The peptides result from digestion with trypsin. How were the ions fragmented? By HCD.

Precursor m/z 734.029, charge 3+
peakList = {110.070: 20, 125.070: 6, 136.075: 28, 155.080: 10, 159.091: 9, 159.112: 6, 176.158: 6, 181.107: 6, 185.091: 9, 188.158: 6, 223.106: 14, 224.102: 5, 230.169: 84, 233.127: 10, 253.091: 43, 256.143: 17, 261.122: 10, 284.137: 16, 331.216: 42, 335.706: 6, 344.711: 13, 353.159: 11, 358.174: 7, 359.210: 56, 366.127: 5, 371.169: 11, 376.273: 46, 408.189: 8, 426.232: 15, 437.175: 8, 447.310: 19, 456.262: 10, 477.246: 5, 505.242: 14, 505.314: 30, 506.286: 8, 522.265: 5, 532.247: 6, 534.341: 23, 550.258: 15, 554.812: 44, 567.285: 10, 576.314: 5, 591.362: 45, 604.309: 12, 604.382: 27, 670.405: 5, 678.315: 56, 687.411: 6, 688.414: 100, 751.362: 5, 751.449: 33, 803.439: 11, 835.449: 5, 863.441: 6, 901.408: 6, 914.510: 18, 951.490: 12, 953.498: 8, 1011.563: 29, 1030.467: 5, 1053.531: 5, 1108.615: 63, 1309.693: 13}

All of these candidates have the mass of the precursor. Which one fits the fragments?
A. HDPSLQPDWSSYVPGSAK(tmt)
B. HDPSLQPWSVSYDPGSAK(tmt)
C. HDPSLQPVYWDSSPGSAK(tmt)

Answer B: HDPSLQPWSVSYDPGSAK(tmt).

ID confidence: 99%
Peaks accounted for: 376.273 -> y1 | 447.310 -> y2 | 534.341 -> y3 | 591.362 -> y4 | 688.414 -> y5 | 344.711 -> y5^2 | 803.439 -> y6 | 1053.531 -> y8 | 253.091 -> b2 | 437.175 -> b4 | 550.258 -> b5 | 678.315 -> b6 | 670.405 -> y5-H2O | 335.706 -> y5-H2O^2 | 532.247 -> b5-H2O | 1030.467 -> b9-H2O | 522.265 -> a5 | 353.159 -> internal-PWS-H2O | 366.127 -> internal-SYD | 371.169 -> internal-PWS | 426.232 -> internal-PSLQ | 110.070 -> immonium H | 136.075 -> immonium Y | 159.091 -> immonium W | 230.169 -> intact tag